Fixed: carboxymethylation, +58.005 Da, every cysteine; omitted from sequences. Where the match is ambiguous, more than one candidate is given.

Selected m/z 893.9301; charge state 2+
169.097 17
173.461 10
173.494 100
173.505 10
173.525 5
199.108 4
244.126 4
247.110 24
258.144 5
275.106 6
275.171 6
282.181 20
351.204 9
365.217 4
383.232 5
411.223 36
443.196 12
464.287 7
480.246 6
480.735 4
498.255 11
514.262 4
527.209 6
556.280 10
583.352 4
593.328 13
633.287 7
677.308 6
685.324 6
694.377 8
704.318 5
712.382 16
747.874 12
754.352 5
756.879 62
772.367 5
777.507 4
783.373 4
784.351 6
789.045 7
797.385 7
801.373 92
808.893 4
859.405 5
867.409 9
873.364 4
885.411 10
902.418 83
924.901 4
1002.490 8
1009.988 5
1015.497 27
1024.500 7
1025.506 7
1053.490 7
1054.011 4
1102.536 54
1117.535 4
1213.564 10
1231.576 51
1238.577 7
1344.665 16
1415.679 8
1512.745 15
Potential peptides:
  CIPALESITPANEDQK | 0.99
Modified residues: only the fixed ones | Error: +0.1 ppm | Explained intensity: 66% | Cleavages seen: 10 of 15 | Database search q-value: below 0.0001 | Precursor neutral mass: 1785.846 Da
Ions assigned: 275.171 = y2 +QK, 633.287 = y5 +NED, 704.318 = y6 +A, 801.373 = y7 +P, 902.418 = y8 +T, 1015.497 = y9 +I, 1102.536 = y10 +S, 1231.576 = y11 +E, 1344.665 = y12 +L, 1512.745 = y14 +PA, 756.879 = y14(2+), 275.106 = b2 +CI, 443.196 = b4 +PA, 556.280 = b5 +L, 685.324 = b6 +E, 258.144 = y2-NH3, 783.373 = y7-H2O, 784.351 = y7-NH3, 1213.564 = y11-H2O, 747.874 = y14-H2O(2+), 754.352 = b7-H2O, 247.110 = a2, 885.411 = prec-NH3(2+), 169.097 = internal PA, 199.108 = internal TP, 282.181 = internal IPA, 411.223 = internal PALE, 498.255 = internal PALES, 527.209 = internal PANED

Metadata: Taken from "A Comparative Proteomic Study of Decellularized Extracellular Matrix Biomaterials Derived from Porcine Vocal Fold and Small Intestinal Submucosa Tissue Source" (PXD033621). Sample source (organism): Sus scrofa. Recorded for this sample: material: vocal fold; treatment: native (not decellularized). Enzymatic digestion was performed using trypsin. MS instrument: Orbitrap Fusion.